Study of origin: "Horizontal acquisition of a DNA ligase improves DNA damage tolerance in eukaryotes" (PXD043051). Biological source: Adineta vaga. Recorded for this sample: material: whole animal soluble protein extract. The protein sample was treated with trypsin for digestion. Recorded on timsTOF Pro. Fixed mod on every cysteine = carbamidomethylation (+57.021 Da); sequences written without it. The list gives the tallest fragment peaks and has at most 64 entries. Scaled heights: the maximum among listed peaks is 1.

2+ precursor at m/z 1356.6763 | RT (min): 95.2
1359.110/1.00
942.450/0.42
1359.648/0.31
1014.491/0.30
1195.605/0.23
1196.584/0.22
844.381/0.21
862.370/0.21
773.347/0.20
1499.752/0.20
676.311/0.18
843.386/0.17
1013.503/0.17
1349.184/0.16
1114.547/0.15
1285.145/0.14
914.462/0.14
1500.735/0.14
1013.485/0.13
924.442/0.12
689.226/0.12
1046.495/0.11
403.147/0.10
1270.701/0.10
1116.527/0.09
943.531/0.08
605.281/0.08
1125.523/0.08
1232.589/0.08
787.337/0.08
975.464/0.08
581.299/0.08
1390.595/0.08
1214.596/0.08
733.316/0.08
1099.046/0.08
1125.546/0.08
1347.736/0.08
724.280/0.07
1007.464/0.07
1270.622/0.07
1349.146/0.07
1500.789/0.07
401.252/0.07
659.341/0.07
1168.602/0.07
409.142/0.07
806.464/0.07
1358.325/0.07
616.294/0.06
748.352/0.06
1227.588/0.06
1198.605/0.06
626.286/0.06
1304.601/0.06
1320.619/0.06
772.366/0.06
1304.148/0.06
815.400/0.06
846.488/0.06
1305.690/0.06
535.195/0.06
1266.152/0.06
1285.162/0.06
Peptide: DESALQQAVATVGPISVAIDAGHTSFQ
Posterior probability: 99%
Modifications: none
Chemical formula: C117H186N32O42
Calculated monoisotopic mass: 2711.3402 Da
Precursor error: -0.8 ppm
Explained intensity: 35%
Bonds covered: 13 of 26
Measured neutral mass: 2711.338 Da
Peak labels: 676.31 (y6), 862.37 (y8), 975.46 (y9), 1046.50 (y10), 1232.59 (y12), 1499.75 (y15), 1099.05 (y22++), 403.15 (b4), 843.39 (b8), 942.45 (b9), 1013.49 (b10), 1114.55 (b11), 1270.62 (b13), 1214.60 (y12-H2O), 626.29 (b6-H2O), 924.44 (b9-H2O), 1195.61 (b12-H2O), 1196.58 (b12-NH3), 914.46 (a9)